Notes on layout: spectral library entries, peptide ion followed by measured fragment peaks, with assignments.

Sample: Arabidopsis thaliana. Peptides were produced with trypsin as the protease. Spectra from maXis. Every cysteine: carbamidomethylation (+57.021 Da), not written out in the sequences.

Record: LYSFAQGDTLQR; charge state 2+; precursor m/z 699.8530
```text
207.112,6.0 internal SF-CO;
223.108,5.0 internal YS-CO;
235.108,11.6 internal SF;
249.159,59.3 a2;
251.102,11.8 internal YS;
259.186,4.3;
273.123,4.9;
277.154,31.2 b2;
288.133,5.0 internal SFA-H2O;
303.173,7.5 y2;
306.145,12.4 internal SFA;
315.142,5.3;
319.166,4.8;
323.172,6.4;
331.154,6.8;
346.175,27.1 b3-H2O;
364.186,32.9 b3;
369.173,7.0;
375.207,5.1;
380.159,8.4 internal YSF-H2O;
390.206,4.7;
398.172,4.5 internal YSF;
400.210,10.3 y7-H2O++;
409.707,6.3;
416.261,9.0 y3;
417.217,6.5;
434.203,5.2 internal SFAQ;
440.175,5.6;
453.218,5.0;
465.246,14.7;
469.206,10.6 internal YSFA;
480.202,4.3;
490.263,5.0;
493.245,5.1 b4-H2O;
517.308,51.0 y4;
555.306,5.2;
582.285,5.6 b5;
598.317,4.3;
632.332,9.8 y5;
689.358,100.0 y6;
693.326,6.3 b6-NH3;
703.375,14.4;
718.336,4.2;
732.368,6.9;
758.414,10.9;
800.389,9.1 y7-NH3;
817.414,73.5 y7;
836.440,4.5;
853.410,7.4;
869.382,5.2;
871.421,7.6 y8-NH3;
879.471,4.7;
888.454,99.6 y8;
958.559,11.7;
1018.498,6.0 y9-NH3;
1035.522,36.6 y9;
1057.625,10.1;
1106.529,4.6;
1122.554,98.7 y10;
1152.561,7.8;
1186.669,5.0;
1257.718,11.4;
1258.706,6.0;
1285.609,8.2 y11
```
Confidence: confident, 99%

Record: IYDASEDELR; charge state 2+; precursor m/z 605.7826
```text
249.126,11.6;
249.159,9.5 a2;
251.102,9.7;
262.152,10.2;
272.172,13.6;
279.097,9.6;
295.139,11.6;
309.197,8.2;
312.178,10.0;
321.152,11.2;
327.129,9.8;
327.160,8.2;
331.172,14.0;
332.196,8.8;
337.164,8.6;
340.184,9.1;
348.152,12.8;
357.146,10.3;
369.181,9.2;
371.226,12.5;
382.152,11.2;
386.155,13.4;
392.181,18.2 b3;
413.164,8.6;
417.246,12.1 y3;
426.193,11.8;
429.180,10.8;
429.205,12.4;
434.199,9.3;
435.078,10.9;
456.261,10.0;
520.283,10.1;
532.271,27.2 y4;
538.264,9.5;
549.262,11.0;
573.212,8.2;
581.334,14.3;
583.279,10.3;
584.296,8.4;
585.355,8.8;
590.235,9.6;
597.337,36.1;
612.170,8.2;
661.332,41.4;
663.298,8.4;
678.295,17.9;
742.387,18.9;
744.436,9.4;
748.346,39.7 y6;
759.360,11.4;
787.435,9.5;
809.366,9.6;
815.406,8.1;
819.384,66.5 y7;
838.440,25.0;
866.402,10.6;
902.442,20.2;
915.443,11.1;
916.399,9.6 y8-H2O;
934.407,100.0 y8;
954.417,44.6;
966.436,15.9;
1018.489,10.6;
1097.473,26.2 y9
```
Confidence: confident, 99%